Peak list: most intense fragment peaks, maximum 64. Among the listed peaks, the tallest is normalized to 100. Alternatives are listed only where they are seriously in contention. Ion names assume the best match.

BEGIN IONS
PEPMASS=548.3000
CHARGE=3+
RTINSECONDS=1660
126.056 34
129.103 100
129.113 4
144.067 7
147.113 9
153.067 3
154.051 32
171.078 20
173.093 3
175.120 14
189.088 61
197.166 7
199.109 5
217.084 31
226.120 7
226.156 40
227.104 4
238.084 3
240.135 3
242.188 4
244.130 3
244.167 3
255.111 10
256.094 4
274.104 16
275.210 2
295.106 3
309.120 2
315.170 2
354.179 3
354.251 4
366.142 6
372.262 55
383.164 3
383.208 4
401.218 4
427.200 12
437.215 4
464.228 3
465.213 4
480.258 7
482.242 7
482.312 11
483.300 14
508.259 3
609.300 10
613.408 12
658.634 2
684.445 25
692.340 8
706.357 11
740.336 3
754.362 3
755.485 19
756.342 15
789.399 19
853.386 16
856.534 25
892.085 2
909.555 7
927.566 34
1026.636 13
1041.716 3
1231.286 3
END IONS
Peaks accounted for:
129.103	y1-H2O
147.113	y1
173.093	int AT
189.088	a2
217.084	b2
226.120	int QP
226.156	int PK
244.130	int ATA
256.094	b3-H2O
274.104	b3
275.210	y2
315.170	int ATAA
354.251	y3-H2O
372.262	y3
482.312	y4-H2O
483.300	y4-NH3
613.408	y5
684.445	y6
755.485	y7
856.534	y8
909.555	y9-H2O
927.566	y9
1026.636	y10
Proposed peptide: SEGANGTVATAAIQPKK
P(correct): 99%
Error: +5.8 ppm; Intensity explained: 61%; From protein: SH3 domain-containing kinase-binding protein 1 (SH3KBP1, Q96B97); Organism: Homo sapiens

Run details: The sample under study is from Homo sapiens. Enzyme used for proteolysis: trypsin. Ions fragmented via HCD.